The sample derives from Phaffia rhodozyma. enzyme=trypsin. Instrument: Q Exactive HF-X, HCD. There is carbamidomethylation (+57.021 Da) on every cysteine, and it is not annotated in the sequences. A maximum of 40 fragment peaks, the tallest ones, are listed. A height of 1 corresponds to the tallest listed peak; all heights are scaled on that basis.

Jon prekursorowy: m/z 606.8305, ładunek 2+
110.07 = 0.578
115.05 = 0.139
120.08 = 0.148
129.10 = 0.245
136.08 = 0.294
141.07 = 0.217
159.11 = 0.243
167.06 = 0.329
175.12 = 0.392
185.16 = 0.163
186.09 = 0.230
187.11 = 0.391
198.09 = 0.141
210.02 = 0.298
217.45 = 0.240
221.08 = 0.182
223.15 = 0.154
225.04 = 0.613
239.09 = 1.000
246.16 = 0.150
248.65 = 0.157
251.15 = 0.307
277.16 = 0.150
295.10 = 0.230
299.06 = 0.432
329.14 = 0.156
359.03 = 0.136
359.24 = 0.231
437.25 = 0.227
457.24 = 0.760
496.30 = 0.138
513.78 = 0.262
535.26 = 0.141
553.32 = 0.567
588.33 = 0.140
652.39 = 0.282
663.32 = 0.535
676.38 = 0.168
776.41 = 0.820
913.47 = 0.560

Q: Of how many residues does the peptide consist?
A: 10 residues.

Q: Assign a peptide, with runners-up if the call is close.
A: SVIHLQSCIR
Estimated confidence: near certain

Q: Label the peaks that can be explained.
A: 776.41 = y6, 457.24 = y7²⁺, 110.07 = imm. H, 913.47 = y7, 663.32 = y5, 175.12 = y1, 187.11 = b2, 513.78 = y8²⁺, 159.11 = a2, 437.25 = b4, 535.26 = y4

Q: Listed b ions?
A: b2 and b4.

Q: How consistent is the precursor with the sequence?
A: Theoretical m/z 606.8295; mass error +1.6 ppm.

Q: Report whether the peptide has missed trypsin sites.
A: No missed sites.

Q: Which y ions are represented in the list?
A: y1, y4, y5, y6, y7 and y8.